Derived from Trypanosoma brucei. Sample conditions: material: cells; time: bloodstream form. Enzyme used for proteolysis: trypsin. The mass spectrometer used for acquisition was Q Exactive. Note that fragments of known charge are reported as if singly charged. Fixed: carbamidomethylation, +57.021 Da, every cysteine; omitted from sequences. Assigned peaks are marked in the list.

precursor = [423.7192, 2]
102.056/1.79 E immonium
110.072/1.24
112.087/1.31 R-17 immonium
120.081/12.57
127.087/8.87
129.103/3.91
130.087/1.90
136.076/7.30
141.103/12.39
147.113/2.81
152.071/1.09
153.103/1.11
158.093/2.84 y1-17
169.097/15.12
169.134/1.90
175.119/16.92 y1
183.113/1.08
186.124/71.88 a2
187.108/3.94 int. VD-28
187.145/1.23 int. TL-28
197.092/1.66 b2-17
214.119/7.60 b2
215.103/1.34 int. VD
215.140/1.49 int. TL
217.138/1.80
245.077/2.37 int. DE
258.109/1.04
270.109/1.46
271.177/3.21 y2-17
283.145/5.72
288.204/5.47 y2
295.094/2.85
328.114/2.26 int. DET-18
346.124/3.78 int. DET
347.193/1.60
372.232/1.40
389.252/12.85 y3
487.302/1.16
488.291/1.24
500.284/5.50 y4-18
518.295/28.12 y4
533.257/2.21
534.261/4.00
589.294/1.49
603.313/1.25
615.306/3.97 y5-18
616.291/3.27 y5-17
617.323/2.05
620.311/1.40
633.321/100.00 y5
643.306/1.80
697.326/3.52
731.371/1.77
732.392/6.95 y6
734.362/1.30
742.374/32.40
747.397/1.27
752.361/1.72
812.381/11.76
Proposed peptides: {"NVDETLR": 0.99}
Modified residues: none
Chemical formula: C34H59N11O14
Mass error: -0.5 ppm
Backbone bonds with an ion: 6 of 6
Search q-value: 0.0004
Species: Trypanosoma brucei
Neutral mass: 845.424 Da
Residues whose order the peaks leave open: none